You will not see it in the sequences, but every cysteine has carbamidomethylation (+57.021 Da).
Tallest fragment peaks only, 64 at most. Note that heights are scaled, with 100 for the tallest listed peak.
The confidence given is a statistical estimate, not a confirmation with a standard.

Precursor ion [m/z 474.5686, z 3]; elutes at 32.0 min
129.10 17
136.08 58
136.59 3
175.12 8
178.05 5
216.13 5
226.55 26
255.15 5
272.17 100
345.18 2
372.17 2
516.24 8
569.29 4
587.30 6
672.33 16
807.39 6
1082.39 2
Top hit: SKEELYGVEDPR - 99%
Theoretical neutral mass: 1420.6834 Da; Error: +0.4 ppm; Share of listed intensity explained: 82%; Observed mass: 1420.684 Da; Cleavage: one end was not made by the enzyme; Stretches of unproven order: S1-K2, E4-L5, E9-D10
Peak labels:
- immonium Y, 136.08
- y2^2+, 136.59
- y1, 175.12
- b2, 216.13
- y2-NH3, 255.15
- y2, 272.17
- b3, 345.18
- int EEL, 372.17
- y4, 516.24
- b5-H2O, 569.29
- b5, 587.30
- y6, 672.33
- b7, 807.39

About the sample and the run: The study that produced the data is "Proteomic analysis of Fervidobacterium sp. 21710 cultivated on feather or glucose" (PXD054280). Experimental condition: organism: Fervidobacterium sp; strain: DSM 21710; genome: CP126500. Enzyme: trypsin. MS/MS acquired on Orbitrap Exploris 480.